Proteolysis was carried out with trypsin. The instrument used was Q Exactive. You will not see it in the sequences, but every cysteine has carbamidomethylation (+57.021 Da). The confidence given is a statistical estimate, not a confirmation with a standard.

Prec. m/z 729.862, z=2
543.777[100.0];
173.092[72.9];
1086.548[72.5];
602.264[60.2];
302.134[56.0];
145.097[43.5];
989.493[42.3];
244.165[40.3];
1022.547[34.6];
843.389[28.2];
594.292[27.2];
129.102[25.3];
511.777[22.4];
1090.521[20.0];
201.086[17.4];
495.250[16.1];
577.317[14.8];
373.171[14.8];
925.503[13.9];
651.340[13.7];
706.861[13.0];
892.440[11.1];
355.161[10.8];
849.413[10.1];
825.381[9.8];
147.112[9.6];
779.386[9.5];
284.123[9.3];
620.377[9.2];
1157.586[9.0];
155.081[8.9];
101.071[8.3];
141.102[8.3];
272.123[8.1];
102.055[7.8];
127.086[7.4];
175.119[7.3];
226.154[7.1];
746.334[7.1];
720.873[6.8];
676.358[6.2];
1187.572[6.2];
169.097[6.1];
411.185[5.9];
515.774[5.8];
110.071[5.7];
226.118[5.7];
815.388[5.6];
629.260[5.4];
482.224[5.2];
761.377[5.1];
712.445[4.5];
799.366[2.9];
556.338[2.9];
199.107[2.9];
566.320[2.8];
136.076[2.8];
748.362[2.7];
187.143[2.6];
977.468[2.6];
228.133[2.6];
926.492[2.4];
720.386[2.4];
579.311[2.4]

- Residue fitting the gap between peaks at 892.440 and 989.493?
  Spacing 97.053 -> proline (P), residue mass 97.053.

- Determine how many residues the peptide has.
  Residues: 14.

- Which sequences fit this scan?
  TAEAPPSEAM[Oxidation]TLPK, probability 0.99

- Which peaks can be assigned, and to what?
  543.777 y10^2
173.092 b2
1086.548 y10
302.134 b3
145.097 a2
989.493 y9
244.165 y2
1022.547 y10-CH4SO
129.102 y1-H2O
511.777 y10-CH4SO^2
201.086 internal-AE
495.250 y9^2
373.171 b4
892.440 y8
355.161 b4-H2O
147.112 y1
284.123 b3-H2O
1157.586 y11
155.081 b2-H2O
141.102 internal-AP-CO
272.123 internal-AEA
102.055 Imm-E
226.154 y2-H2O
169.097 internal-AP
411.185 internal-PPSE
629.260 internal-PPSEAM[Oxidation]
482.224 internal-PPSEA

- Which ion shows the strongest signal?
  m/z 543.777 is assigned as y10^2, that is, the last 10 residues (PPSEAMTLPK), charge 2+.